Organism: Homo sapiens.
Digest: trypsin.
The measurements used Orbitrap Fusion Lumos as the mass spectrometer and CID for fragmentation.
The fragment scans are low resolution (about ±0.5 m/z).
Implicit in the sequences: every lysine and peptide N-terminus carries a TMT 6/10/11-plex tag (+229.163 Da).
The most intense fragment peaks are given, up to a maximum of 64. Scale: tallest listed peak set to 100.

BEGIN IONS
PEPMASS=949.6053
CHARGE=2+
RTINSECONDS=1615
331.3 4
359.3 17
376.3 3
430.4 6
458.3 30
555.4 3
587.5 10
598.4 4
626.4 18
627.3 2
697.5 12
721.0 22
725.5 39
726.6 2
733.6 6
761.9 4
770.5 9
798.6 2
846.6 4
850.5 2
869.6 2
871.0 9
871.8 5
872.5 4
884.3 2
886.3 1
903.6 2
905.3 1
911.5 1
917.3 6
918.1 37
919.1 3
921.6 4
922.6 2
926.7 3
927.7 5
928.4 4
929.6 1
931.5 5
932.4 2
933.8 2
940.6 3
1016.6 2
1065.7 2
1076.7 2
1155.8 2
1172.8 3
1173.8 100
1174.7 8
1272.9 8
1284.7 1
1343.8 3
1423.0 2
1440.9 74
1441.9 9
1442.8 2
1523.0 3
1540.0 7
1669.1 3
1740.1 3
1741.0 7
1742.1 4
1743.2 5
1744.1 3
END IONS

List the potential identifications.
EVPAVPETLKK
How sure: 99%
Next best: none

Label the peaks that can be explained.
331.3 -> a1; 359.3 -> b1; 376.3 -> y1; 430.4 -> a2; 458.3 -> b2; 555.4 -> b3; 587.5 -> y6++; 598.4 -> a4; 626.4 -> b4; 627.3 -> b4 13C; 697.5 -> a5; 721.0 -> y9++; 725.5 -> b5; 726.6 -> b5 13C; 733.6 -> y2; 770.5 -> y10++; 846.6 -> y3; 940.6 -> parent-H2O++; 1076.7 -> y5; 1155.8 -> y6-H2O; 1173.8 -> y6; 1174.7 -> y6 13C; 1272.9 -> y7; 1343.8 -> y8; 1423.0 -> y9-H2O; 1440.9 -> y9; 1441.9 -> y9 13C; 1540.0 -> y10

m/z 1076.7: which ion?
The signal at m/z 1076.7 corresponds to y5, namely the last 5 residues (ETLKK), charge 1+.

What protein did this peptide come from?
Large ribosomal subunit protein uL30 (RPL7, P18124), residues 10 to 20.